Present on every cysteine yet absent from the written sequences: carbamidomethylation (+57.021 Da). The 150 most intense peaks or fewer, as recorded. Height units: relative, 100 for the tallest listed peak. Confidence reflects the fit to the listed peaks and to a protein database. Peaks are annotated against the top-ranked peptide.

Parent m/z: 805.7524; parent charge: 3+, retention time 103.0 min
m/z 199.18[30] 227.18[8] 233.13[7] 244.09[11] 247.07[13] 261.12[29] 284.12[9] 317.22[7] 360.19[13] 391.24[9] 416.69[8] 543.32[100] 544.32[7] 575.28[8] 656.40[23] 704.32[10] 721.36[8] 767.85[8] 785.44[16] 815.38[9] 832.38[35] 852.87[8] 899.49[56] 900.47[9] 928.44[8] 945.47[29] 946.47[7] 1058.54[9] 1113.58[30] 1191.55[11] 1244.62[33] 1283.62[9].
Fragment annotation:
m/z 317.22: y3
m/z 543.32: y5
m/z 656.40: y6
m/z 785.44: y7
m/z 899.49: y8
m/z 1113.58: y10
m/z 1244.62: y11
m/z 227.18: b2
m/z 1058.54: b9
m/z 199.18: a2
m/z 233.13: int PY-CO
m/z 244.09: int NE
m/z 247.07: int MD
m/z 261.12: int PY
m/z 284.12: int PEG
m/z 360.19: int PYV
m/z 704.32: int PYVTNE
m/z 544.32: y5 iso1
Likeliest peptide: LIPYVTNEQIMDVNELPEGIK
Confidence: probable
PTMs: none
Formula: C108H175N25O35S
Calculated monoisotopic mass: 2414.2403 Da
Precursor error: -2.0 ppm
Cleavages seen: 9 of 20
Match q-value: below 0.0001
Residues the ladder does not order: P3-Q9, D12-V13, P17-E18, G19-K21

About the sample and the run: The study covers Escherichia coli and Bacillus subtilis subsp. subtilis 6051-HGW. Experimental condition: strain: ATCC 6051; material: cells; medium: Bacillus minimal medium with glucose; treatment: glucose-2-13C labeling; dose: 0% 13C2 glucose (natural abundance). Peptides were produced with trypsin as the protease. Instrument: Q Exactive Plus; fragmentation: HCD.